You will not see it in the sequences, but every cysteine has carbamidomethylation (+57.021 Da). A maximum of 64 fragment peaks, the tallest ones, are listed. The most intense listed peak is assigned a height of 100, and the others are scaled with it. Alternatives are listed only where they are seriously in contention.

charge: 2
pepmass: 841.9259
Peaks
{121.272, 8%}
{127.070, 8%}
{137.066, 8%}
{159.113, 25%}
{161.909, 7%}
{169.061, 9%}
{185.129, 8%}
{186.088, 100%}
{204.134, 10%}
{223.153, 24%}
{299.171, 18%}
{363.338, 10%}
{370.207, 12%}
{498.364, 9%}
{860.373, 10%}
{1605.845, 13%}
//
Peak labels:
  169.061 b2-NH3
  185.129 int. LA
  186.088 b2
  204.134 y2
  299.171 b3
  370.207 b4
Peptide matches: {"GQLALEIVMFDFDGK": 0.90}
Chemical formula: C77H119N17O23S | Calculated monoisotopic mass: 1681.8385 Da | Cleavages seen: 4 of 14

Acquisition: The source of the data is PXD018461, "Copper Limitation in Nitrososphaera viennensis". Source organism: Nitrososphaera viennensis EN76. Biomass filtered, bead-beating lysis, TRIzol protein extraction, methanol/acetone wash, in-solution Lys-C/trypsin digestion, desalting; 0.5 µg peptides on EASY-Spray C18, label-free DDA HCD on Q Exactive Plus. Conditions of this sample: strain: EN76; material: cells; treatment: copper limitation (TETA chelator); time: 13 days; extract: TRIzol protein extract. The peptides result from digestion with trypsin. Mass spectrometer used: Q Exactive Plus. Note that fragments of known charge are reported as if singly charged.